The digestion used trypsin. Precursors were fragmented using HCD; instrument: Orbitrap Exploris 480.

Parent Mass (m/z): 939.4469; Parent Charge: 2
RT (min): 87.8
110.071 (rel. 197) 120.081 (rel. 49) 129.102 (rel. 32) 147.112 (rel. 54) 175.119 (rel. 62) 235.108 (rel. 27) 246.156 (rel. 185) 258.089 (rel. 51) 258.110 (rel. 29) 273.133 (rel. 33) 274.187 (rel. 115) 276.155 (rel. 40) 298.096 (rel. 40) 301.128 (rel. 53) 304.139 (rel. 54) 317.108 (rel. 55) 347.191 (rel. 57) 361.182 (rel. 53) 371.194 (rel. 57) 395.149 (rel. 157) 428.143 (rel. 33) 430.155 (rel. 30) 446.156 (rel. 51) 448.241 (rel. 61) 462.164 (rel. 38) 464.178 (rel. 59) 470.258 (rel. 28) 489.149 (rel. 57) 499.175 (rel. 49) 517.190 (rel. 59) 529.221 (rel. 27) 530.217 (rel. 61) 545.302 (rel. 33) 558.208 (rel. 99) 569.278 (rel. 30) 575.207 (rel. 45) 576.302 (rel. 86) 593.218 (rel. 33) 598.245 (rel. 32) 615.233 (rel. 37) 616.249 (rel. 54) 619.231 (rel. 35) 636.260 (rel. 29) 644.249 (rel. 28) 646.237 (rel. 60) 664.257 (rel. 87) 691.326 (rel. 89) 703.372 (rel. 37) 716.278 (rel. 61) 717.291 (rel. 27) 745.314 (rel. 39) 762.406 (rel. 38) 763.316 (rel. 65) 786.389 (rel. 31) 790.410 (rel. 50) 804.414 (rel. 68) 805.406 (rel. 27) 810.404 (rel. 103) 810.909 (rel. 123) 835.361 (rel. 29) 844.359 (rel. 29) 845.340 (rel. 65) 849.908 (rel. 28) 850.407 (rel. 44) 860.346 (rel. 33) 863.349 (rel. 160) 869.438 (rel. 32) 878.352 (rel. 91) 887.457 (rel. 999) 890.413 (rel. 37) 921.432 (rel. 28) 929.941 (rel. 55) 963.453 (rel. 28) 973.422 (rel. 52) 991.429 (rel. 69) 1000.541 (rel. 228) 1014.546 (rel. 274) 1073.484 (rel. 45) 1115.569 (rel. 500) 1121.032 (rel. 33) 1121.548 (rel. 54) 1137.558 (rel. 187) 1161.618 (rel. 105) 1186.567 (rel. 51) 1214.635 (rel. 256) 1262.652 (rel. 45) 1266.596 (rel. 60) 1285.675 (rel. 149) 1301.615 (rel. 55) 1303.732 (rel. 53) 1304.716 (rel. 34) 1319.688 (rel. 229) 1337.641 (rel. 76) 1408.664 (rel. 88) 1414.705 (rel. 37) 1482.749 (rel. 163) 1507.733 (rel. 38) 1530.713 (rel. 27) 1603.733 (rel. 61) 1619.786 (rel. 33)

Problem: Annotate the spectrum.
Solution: y1 at 175.119 | y2 at 246.156 | y3 at 361.182 | y5 at 545.302 | y7 at 703.372 | y8 at 790.410 | y9 at 887.457 | y10 at 1000.541 | y11 at 1115.569 | y12 at 1214.635 | y13 at 1285.675 | y14 at 1414.705 | b2 at 235.108 | b5 at 464.178 | b6 at 593.218 | b7 at 664.257 | b9 at 878.352 | b10 at 991.429 | y9-18 at 869.438 | b6-18 at 575.207 | b8-18 at 745.314 | b9-18 at 860.346 | b10-18 at 973.422 | a7 at 636.260 | internal-SGGD at 317.108 | internal-AIDA at 371.194 | F immonium at 120.081

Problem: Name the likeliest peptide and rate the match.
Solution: FSGGDEAVDLPSGTAIDAR (prob. 99%)

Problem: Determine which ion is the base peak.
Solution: The ion y9 accounts for m/z 887.457: the last 9 residues (PSGTAIDAR), charge 1+.

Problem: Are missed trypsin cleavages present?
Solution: Missed sites: 0.

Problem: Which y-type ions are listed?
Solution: y1, y2, y3, y5, y7, y8, y9, y10, y11, y12, y13 and y14.

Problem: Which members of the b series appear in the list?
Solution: b2, b5, b6, b7, b9 and b10.